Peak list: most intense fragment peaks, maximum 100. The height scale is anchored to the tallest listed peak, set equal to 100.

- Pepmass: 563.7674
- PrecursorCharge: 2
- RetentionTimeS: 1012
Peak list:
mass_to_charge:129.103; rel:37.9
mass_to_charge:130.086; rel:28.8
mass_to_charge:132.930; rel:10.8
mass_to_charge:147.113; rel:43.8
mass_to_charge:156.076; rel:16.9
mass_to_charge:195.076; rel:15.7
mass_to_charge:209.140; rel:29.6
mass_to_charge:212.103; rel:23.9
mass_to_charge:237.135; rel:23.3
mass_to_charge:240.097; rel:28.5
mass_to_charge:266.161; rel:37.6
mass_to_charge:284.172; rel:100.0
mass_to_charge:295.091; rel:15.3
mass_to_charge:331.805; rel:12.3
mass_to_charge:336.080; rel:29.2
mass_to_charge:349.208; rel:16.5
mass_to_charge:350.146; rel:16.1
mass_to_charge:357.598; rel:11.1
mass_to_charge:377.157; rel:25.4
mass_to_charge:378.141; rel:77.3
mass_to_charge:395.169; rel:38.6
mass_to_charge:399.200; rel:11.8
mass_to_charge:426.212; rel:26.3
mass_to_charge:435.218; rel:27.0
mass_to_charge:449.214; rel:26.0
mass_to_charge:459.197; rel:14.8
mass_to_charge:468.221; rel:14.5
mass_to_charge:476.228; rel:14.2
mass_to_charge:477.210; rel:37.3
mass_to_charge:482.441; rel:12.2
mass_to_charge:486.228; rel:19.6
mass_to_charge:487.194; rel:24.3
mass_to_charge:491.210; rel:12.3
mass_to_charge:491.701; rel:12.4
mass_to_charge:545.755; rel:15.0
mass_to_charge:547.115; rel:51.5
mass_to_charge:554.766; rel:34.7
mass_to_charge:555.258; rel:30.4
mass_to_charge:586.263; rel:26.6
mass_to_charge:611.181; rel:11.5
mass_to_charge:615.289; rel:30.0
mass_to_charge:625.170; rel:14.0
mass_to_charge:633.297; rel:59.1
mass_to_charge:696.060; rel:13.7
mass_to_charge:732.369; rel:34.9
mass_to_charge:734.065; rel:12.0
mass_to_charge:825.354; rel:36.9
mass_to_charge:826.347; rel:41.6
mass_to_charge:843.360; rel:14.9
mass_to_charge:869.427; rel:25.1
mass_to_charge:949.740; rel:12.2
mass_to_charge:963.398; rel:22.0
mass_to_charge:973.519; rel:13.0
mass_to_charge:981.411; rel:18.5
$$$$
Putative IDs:
* QEHVFSDHK [very strong]
Modifications: none | Chemical formula: C49H71N15O16 | Precursor mass error: -0.1 ppm | Explained intensity: 69% | Bonds covered: 7 of 8 | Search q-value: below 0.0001 | Protein's organism: Trichoplusia ni | Stretches of unproven order: Q1-E2
Assigned peaks: y(1)-H2O at 129.103; y(1)-NH3 at 130.086; y(1) at 147.113; int. HV-CO at 209.140; int. HV at 237.135; b(2)-H2O at 240.097; y(2)-H2O at 266.161; y(2) at 284.172; b(3)-H2O at 377.157; b(3)-NH3 at 378.141; b(3) at 395.169; y(3) at 399.200; y(7)-H2O²⁺ at 426.212; y(7)²⁺ at 435.218; y(4)-H2O at 468.221; b(4)-H2O at 476.228; b(4)-NH3 at 477.210; y(4) at 486.228; int. FSDH at 487.194; precursor-H2O²⁺ at 554.766; precursor-NH3²⁺ at 555.258; y(5)-H2O at 615.289; y(5) at 633.297; y(6) at 732.369; b(7)-H2O at 825.354; b(7)-NH3 at 826.347; b(7) at 843.360; y(7) at 869.427; b(8)-NH3 at 963.398

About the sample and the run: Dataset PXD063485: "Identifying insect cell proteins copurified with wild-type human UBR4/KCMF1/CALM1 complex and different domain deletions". Sample source (organism): Trichoplusia ni. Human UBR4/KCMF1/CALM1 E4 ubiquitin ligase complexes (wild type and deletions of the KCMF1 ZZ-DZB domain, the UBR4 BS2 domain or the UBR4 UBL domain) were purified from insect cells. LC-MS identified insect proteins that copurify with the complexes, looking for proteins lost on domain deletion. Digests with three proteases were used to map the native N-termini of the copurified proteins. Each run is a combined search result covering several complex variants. Sample details: strain: High Five cells; material: purified recombinant human UBR4/KCMF1/CALM1 complex with copurified insect proteins; extract: HisTrap affinity and size-exclusion purification. The peptides come from proteins digested with trypsin. Fragmentation: HCD; instrument: Orbitrap Exploris 480.